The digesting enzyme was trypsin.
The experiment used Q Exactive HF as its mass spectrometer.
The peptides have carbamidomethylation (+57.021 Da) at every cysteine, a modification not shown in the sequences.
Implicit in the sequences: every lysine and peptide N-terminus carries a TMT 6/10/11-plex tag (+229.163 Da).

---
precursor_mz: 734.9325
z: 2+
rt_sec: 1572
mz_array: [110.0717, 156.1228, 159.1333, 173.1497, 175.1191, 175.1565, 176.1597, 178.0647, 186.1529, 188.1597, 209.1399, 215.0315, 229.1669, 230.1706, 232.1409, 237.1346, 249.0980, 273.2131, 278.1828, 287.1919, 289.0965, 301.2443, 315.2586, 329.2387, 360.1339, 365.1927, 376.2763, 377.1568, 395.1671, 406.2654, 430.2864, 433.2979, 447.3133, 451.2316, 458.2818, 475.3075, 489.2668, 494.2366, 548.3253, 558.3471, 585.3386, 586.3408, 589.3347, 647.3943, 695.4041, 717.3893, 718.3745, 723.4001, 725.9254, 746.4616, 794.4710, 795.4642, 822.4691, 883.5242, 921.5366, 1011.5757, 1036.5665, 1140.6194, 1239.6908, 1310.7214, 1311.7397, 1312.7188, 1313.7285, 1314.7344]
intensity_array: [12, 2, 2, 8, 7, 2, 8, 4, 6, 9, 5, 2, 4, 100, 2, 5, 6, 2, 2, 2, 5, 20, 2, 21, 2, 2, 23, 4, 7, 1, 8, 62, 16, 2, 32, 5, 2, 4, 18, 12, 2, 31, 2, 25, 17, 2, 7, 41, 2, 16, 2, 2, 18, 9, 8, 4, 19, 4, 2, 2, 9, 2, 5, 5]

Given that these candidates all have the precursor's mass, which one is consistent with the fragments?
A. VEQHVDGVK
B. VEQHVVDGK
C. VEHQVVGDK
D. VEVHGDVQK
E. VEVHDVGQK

VEQHVVDGK, labeled B.

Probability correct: 99%
Identified fragments: 376.2763 y1 | 433.2979 y2 | 548.3253 y3 | 647.3943 y4 | 746.4616 y5 | 883.5242 y6 | 1011.5757 y7 | 1140.6194 y8 | 329.2387 b1 | 458.2818 b2 | 586.3408 b3 | 723.4001 b4 | 822.4691 b5 | 921.5366 b6 | 1036.5665 b7 | 301.2443 a1 | 430.2864 a2 | 558.3471 a3 | 695.4041 a4 | 794.4710 a5 | 725.9254 prec-H2O²⁺ | 209.1399 HV-CO internal | 237.1346 HV internal | 365.1927 QHV internal | 377.1568 EQH-H2O internal | 395.1671 EQH internal | 451.2316 HVVD internal | 494.2366 EQHV internal | 110.0717 imm(H) | 230.1706 tag ion